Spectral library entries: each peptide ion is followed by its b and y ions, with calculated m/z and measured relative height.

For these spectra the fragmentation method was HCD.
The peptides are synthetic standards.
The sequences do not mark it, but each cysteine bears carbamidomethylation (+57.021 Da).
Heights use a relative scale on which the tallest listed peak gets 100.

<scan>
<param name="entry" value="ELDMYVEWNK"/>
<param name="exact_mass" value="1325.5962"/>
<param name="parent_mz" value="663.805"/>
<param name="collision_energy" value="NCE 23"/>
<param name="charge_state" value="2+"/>
<mz_array>838.409 675.346 1084.477 576.278 447.235 969.450 358.161 243.134 261.156 652.265 485.229 489.201 751.333 147.113 542.742 599.284 880.376 419.708 1066.455 1197.561</mz_array>
<intensity_array>100 90 83 77 28 28 23 22 16 10 8 8 8 7 5 4 4 3 3 3</intensity_array>
<ion>"y6" "y5" "y8" "y4" "y3" "y7" "b3" "b2" "y2" "b5" "y7++" "b4" "b6" "y1" "y8++" "y9++" "b7" "y6++" "b8" "y9"</ion>
</scan>

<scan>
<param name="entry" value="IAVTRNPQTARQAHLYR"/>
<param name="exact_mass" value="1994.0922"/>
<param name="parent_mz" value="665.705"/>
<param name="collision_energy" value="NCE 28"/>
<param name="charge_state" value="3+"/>
<mz_array>175.119 910.998 185.128 670.863 727.884 772.924 829.466</mz_array>
<intensity_array>100 75 50 50 50 50 25</intensity_array>
<ion>"y1" "b16++" "b2" "y11++" "y12++" "b14++" "b15++"</ion>
</scan>

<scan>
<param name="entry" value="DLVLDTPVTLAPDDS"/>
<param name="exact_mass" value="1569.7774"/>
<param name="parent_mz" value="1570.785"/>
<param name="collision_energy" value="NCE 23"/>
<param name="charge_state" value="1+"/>
<mz_array>1138.635 914.447 1067.598 657.345 853.467 954.514 718.325 1015.494 433.157 504.194 1243.605 328.187 441.271 556.298 754.398 1130.521 617.278</mz_array>
<intensity_array>100 43 41 23 19 18 10 8 7 6 3 2 2 2 2 2 1</intensity_array>
<ion>"b11" "y9" "b10" "b6" "b8" "b9" "y7" "y10" "y4" "y5" "y12" "b3" "b4" "b5" "b7" "y11" "y6"</ion>
</scan>

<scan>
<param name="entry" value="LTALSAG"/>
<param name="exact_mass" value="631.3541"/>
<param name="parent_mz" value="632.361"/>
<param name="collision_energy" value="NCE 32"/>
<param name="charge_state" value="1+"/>
<mz_array>286.176 215.139 234.108 399.260 486.292 347.193 147.076 418.230 519.277 557.329</mz_array>
<intensity_array>100 34 34 19 19 16 12 12 6 6</intensity_array>
<ion>"b3" "b2" "y3" "b4" "b5" "y4" "y2" "y5" "y6" "b6"</ion>
</scan>

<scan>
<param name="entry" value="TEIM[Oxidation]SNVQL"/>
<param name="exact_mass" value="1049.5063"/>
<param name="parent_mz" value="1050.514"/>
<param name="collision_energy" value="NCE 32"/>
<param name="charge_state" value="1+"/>
<mz_array>491.217 791.360 344.182 231.098 692.292 260.160 578.249 359.229 707.339</mz_array>
<intensity_array>100 99 92 78 49 32 30 9 9</intensity_array>
<ion>"b4" "b7" "b3" "b2" "b6" "y2" "b5" "y3" "y6"</ion>
</scan>

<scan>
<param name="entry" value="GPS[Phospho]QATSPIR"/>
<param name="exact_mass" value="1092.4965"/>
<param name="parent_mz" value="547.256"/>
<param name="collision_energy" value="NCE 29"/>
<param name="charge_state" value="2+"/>
<mz_array>573.336 644.373 472.288 772.431 385.256 175.119 155.081 322.080 939.430 518.745 450.138 521.176</mz_array>
<intensity_array>100 83 39 33 30 18 12 11 11 10 3 3</intensity_array>
<ion>"y5" "y6" "y4" "y7" "y3" "y1" "b2" "b3" "y8" "y9++" "b4" "b5"</ion>
</scan>

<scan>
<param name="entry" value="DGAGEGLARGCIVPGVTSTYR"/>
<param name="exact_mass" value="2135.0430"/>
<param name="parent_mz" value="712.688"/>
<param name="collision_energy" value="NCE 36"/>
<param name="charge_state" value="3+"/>
<mz_array>880.452 783.400 946.986 173.056 853.954 627.310 1044.453 440.730 244.093 1157.537 1256.605 175.119 768.901 726.378 979.521 526.262 301.114 918.475 338.182 430.157 439.230 884.422 1092.605</mz_array>
<intensity_array>100 25 23 19 19 17 16 11 9 9 9 7 7 6 6 5 4 4 3 3 2 1 1</intensity_array>
<ion>"y8" "y7" "y18++" "b2" "y16++" "y5" "b11" "y8++" "b3" "b12" "b13" "y1" "y14++" "y6" "y9" "y4" "b4" "y17++" "y2" "b5" "y3" "b10" "y10"</ion>
</scan>

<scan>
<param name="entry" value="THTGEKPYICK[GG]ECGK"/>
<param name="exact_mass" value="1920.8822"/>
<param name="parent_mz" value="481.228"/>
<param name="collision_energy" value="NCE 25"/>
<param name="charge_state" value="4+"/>
<mz_array>477.235 239.114 561.932 364.165 634.792 493.208 423.530 514.264 526.226 204.134 457.722 654.321 594.279 340.162 520.249 735.345 607.619 528.250 573.592 147.113 895.376 327.664 466.229 504.734 586.265 368.176 791.871 509.243 376.190 397.183 592.599 763.361 1008.460 698.839 715.348</mz_array>
<intensity_array>100 89 56 54 53 51 32 29 29 24 20 16 15 14 13 12 11 10 10 8 8 7 7 7 7 6 6 5 4 4 4 4 3 2 1</intensity_array>
<ion>"b11+++" "b2" "y13+++" "y3" "y9++" "y4" "y9+++" "b9++" "b5" "y2" "b8++" "b6" "b10++" "b3" "b12+++" "y5" "y14+++" "y12+++" "b13+++" "y1" "y6" "b6++" "y10+++" "y7++" "y8++" "y5++" "y12++" "y11+++" "b7++" "b4" "b14+++" "y11++" "y7" "y10++" "b11++"</ion>
</scan>

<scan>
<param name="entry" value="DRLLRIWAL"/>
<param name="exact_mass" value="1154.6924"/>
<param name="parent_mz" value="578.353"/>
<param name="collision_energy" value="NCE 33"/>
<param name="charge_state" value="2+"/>
<mz_array>520.840 884.572 203.139 327.706 512.806 132.102 272.135 477.288 771.488 658.404 384.248 389.218 498.303</mz_array>
<intensity_array>100 9 7 7 7 6 5 5 5 3 2 2 2</intensity_array>
<ion>"y8++" "y7" "y2" "b5++" "b8++" "y1" "b2" "b7++" "y6" "y5" "b6++" "y3" "b4"</ion>
</scan>

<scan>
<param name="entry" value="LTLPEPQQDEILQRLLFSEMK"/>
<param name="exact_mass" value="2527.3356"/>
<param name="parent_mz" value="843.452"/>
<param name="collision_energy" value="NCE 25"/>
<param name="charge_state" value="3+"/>
<mz_array>1101.067 988.019 1157.609 215.139 1052.541 278.153 554.318 875.464 939.493 1208.133 494.228 641.296 689.400 753.921 811.435</mz_array>
<intensity_array>100 46 11 9 4 2 2 2 2 2 1 1 1 1 1</intensity_array>
<ion>"y18++" "y16++" "y19++" "b2" "y17++" "y2" "b5" "y14++" "y15++" "y20++" "y4" "y5" "y11++" "y12++" "y13++"</ion>
</scan>

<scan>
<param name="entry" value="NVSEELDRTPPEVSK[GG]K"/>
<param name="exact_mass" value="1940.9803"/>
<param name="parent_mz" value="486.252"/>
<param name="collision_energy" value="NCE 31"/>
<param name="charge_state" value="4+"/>
<mz_array>476.283 756.904 575.351 801.446 692.383 214.119 449.753 635.841 389.251 704.394 147.113 401.227 898.499 821.426 522.751 578.328 864.942 787.347 1044.496</mz_array>
<intensity_array>100 90 58 58 55 51 51 36 29 28 27 17 13 11 10 10 9 7 7</intensity_array>
<ion>"y3" "y12++" "y4" "y6" "y11++" "b2" "y7++" "y10++" "y2" "y5" "y1" "y6++" "y7" "y13++" "b9++" "y9++" "y14++" "b7" "b9"</ion>
</scan>

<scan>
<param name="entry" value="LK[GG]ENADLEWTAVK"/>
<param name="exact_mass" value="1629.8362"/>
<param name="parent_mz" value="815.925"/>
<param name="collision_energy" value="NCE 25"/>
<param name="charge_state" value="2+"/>
<mz_array>1275.622 759.383 1146.579 356.229 961.499 485.272 1032.536 604.345 846.472 418.266 1027.505 246.181 317.218 733.388 147.113 670.352 785.379 1385.670 599.315 898.463 1484.738</mz_array>
<intensity_array>100 55 44 32 29 22 18 17 17 14 11 10 10 10 9 9 9 7 6 5 5</intensity_array>
<ion>"y11" "y12++" "y10" "b2" "y8" "b3" "y9" "y5" "y7" "y4" "b8" "y2" "y3" "y6" "y1" "b5" "b6" "b11" "b4" "b7" "b12"</ion>
</scan>

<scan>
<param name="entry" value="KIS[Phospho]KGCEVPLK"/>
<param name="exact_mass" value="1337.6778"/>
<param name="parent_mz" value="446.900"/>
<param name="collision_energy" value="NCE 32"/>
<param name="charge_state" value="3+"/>
<mz_array>147.113 357.250 260.197 242.186 456.318 802.413 585.361 745.391 982.443 883.374 179.128 442.191 465.758 297.654 373.199 540.251</mz_array>
<intensity_array>100 92 23 22 22 22 10 9 6 5 4 4 4 3 3 3</intensity_array>
<ion>"y1" "y3" "y2" "b2" "y4" "y7" "y5" "y6" "b8" "b7" "y3++" "b7++" "y8++" "b5++" "y6++" "b9++"</ion>
</scan>

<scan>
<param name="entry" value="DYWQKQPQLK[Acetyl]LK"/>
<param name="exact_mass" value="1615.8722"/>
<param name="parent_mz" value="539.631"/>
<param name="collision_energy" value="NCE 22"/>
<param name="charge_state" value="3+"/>
<mz_array>669.898 576.859 384.753 512.829 768.498 279.098 543.386 849.389 425.198 465.177 593.235 721.330 147.113 260.197 430.302 671.445 896.556 1024.651</mz_array>
<intensity_array>100 33 21 21 14 13 7 7 5 5 3 3 1 1 1 1 1 1</intensity_array>
<ion>"y10++" "y9++" "y6++" "y8++" "y6" "b2" "y4" "b6" "b6++" "b3" "b4" "b5" "y1" "y2" "y3" "y5" "y7" "y8"</ion>
</scan>